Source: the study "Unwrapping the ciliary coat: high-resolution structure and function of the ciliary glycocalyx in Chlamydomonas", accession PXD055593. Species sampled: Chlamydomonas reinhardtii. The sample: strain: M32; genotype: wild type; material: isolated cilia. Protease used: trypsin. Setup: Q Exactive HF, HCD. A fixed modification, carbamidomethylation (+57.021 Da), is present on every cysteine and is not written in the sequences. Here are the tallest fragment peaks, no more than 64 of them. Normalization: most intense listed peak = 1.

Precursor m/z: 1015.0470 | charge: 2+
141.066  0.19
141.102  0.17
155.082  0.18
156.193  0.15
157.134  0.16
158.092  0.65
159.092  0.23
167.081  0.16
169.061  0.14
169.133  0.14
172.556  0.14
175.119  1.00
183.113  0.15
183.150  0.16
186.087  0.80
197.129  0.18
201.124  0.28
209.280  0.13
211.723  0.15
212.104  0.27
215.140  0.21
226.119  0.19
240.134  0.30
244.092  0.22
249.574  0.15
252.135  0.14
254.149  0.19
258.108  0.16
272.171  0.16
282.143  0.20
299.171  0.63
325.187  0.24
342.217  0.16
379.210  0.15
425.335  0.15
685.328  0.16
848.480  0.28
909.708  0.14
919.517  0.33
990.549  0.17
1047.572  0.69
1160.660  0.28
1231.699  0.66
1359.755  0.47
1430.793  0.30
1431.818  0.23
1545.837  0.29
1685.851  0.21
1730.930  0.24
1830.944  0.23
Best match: NALGQDAGAALGAALSLSSSVR
Posterior probability: 99%
PTMs: none | Elemental formula: C84H145N27O31 | Bonds covered: 11 of 21 | Protein: Uncharacterized protein (CHLRE_01g022750v5, A0A2K3E663) | Protein positions: 1417-1438
Interpreted peaks:
m/z 158.092: a2
m/z 169.061: b2-NH3
m/z 175.119: y1
m/z 183.113: int(LS-H2O)
m/z 186.087: b2
m/z 201.124: int(LS)
m/z 244.092: int(QD)
m/z 282.143: b3-NH3
m/z 299.171: b3
m/z 848.480: y8
m/z 919.517: y9
m/z 990.549: y10
m/z 1047.572: y11
m/z 1160.660: y12
m/z 1231.699: y13
m/z 1359.755: y15
m/z 1430.793: y16